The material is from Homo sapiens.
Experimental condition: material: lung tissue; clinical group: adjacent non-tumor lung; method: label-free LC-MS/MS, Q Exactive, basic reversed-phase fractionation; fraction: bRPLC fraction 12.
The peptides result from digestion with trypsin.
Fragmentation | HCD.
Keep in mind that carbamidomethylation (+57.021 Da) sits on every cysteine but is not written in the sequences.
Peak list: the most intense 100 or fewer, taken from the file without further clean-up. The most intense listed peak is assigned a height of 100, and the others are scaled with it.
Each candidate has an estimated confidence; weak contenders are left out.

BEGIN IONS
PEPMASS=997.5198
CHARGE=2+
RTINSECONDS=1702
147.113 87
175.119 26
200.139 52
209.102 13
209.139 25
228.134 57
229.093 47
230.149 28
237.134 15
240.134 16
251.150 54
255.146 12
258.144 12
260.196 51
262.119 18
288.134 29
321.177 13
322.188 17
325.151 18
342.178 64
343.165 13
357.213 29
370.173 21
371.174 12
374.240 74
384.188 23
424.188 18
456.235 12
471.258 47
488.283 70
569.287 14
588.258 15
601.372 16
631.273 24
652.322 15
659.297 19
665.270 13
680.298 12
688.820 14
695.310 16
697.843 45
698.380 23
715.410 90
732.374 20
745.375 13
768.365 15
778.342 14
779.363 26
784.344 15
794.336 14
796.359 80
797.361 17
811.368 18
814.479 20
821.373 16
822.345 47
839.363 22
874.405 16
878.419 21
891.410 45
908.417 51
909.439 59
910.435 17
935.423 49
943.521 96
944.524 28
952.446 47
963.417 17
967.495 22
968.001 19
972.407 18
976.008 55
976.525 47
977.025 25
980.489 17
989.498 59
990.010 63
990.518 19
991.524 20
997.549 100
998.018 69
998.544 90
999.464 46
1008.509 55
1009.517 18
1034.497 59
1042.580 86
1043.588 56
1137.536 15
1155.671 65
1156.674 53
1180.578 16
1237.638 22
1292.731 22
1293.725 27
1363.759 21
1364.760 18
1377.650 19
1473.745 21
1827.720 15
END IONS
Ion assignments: 147.11 [y1]; 260.20 [y2]; 374.24 [y3]; 488.28 [y4]; 601.37 [y5]; 715.41 [y6]; 814.48 [y7]; 943.52 [y8]; 1042.58 [y9]; 1155.67 [y10]; 1292.73 [y11]; 1363.76 [y12]; 631.27 [b5]; 839.36 [b7]; 952.45 [b8]; 357.21 [y3-NH3]; 471.26 [y4-NH3]; 698.38 [y6-NH3]; 255.15 [b2-H2O]; 384.19 [b3-H2O]; 822.35 [b7-NH3]; 935.42 [b8-NH3]; 1034.50 [b9-NH3]; 688.82 [b12-NH3^2]; 745.38 [b13-NH3^2]; 811.37 [a7]; 322.19 [int(AHL)]; 342.18 [int(NLN)]; 944.52 [y8 M+1]; 1043.59 [y9 M+1]; 1156.67 [y10 M+1]; 1293.73 [y11 M+1]; 1364.76 [y12 M+1]
Call: [Carbamyl]-TKENDAHLVEVNLNNIK, high, 99%
Modifications: carbamylation on the N-terminus
Mass error: +1.1 ppm
Explained intensity: 42%
Cleavages seen: 12 of 16
Source protein: Tropomodulin-3 (TMOD3, Q9NYL9)